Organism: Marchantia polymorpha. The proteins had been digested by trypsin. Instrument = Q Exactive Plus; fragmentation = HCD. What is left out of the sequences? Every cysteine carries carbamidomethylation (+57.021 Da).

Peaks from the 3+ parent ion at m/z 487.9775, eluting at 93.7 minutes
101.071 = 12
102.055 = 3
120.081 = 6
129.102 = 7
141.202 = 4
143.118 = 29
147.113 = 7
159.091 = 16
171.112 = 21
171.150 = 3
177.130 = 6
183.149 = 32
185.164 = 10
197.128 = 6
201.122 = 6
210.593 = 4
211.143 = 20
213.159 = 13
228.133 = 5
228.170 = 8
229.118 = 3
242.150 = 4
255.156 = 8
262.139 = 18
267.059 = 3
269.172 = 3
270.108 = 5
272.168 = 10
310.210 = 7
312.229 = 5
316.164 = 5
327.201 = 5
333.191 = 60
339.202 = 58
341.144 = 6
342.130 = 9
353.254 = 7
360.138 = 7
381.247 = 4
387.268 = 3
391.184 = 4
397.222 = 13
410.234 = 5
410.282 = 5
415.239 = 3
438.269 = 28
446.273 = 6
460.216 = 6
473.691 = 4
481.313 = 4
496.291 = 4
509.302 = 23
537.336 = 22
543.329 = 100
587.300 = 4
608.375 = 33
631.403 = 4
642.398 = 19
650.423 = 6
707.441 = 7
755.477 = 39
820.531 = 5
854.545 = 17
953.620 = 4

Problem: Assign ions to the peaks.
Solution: 147.11 [y1], 333.19 [y2], 446.27 [y3], 543.33 [y4], 272.17 [y4++], 642.40 [y5], 755.48 [y6], 854.55 [y7], 953.62 [y8], 171.11 [b2], 381.25 [b4], 509.30 [b5], 608.38 [b6], 707.44 [b7], 820.53 [b8], 129.10 [y1-H2O], 316.16 [y2-NH3], 143.12 [a2], 353.25 [a4], 481.31 [a5], 183.15 [int. PI-CO], 185.16 [int. VI-CO], 197.13 [int. VP], 211.14 [int. PI], 213.16 [int. VI], 228.13 [int. QV], 242.15 [int. IQ], 310.21 [int. IVP], 312.23 [int. VVI], 327.20 [int. QVV], 339.20 [int. PIQ], 397.22 [int. PIW], 438.27 [int. PIQV], 496.29 [int. VPIW], 537.34 [int. PIQVV], 650.42 [int. PIQVVI], 101.07 [immonium Q], 159.09 [immonium W]

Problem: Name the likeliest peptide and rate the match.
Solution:
* VAPIQVVIVPIWK: 99%

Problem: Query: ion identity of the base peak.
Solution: The m/z 543.329 peak is y4, meaning the last 4 residues (PIWK), charge 1+.

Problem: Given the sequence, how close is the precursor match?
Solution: The calculated value is m/z 487.9779, and the resulting error is -0.8 ppm.

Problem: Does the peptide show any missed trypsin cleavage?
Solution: There are none.